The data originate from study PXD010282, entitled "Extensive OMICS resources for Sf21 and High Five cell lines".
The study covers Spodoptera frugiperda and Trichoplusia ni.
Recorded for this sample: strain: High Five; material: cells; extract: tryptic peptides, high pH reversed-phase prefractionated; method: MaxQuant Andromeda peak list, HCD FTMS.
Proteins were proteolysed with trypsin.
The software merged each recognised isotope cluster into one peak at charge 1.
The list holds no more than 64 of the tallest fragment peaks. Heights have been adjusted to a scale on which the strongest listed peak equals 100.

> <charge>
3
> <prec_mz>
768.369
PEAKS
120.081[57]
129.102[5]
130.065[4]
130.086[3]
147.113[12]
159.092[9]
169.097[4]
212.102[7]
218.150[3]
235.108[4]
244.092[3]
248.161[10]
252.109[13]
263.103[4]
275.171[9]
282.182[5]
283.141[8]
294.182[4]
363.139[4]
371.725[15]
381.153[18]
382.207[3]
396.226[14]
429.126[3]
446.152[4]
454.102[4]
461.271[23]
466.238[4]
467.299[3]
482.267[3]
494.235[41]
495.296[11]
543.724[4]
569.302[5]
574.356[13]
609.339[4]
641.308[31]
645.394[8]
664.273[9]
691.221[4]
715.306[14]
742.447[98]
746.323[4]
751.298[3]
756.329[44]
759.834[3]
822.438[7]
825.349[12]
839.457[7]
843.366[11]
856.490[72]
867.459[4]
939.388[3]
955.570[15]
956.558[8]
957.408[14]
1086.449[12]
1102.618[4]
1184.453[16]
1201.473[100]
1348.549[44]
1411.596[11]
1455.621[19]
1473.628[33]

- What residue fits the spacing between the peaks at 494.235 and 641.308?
  Taking the difference yields 147.073, in agreement with phenylalanine (F), residue mass 147.068.

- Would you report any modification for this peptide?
  No.

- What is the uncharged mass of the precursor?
  Computed: 2302.085 Da. Method: (m/z − 1.00728) × 3.

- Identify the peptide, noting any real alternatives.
  HNEIFDSNEDFVNPAINVTK (prob. 99%)

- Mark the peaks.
  147.113 is y1, 248.161 is y2, 461.271 is y4, 574.356 is y5, 645.394 is y6, 742.447 is y7, 371.725 is y7²⁺, 856.490 is y8, 955.570 is y9, 1102.618 is y10, 609.339 is y11²⁺, 252.109 is b2, 381.153 is b3, 494.235 is b4, 641.308 is b5, 756.329 is b6, 843.366 is b7, 957.408 is b8, 1086.449 is b9, 543.724 is b9²⁺, 1201.473 is b10, 1348.549 is b11, 129.102 is y1-H2O, 130.086 is y1-NH3, 839.457 is y8-NH3, 363.139 is b3-H2O, 825.349 is b7-H2O, 939.388 is b8-H2O, 1184.453 is b10-NH3, 715.306 is b12-H2O²⁺, 466.238 is a4, 169.097 is int(PA), 212.102 is int(NP), 235.108 is int(FD-CO), 244.092 is int(NE), 263.103 is int(FD), 282.182 is int(PAI), 283.141 is int(NPA), 382.207 is int(VNPA), 396.226 is int(NPAI), 446.152 is int(DSNE), 495.296 is int(PAINV), 120.081 is imm F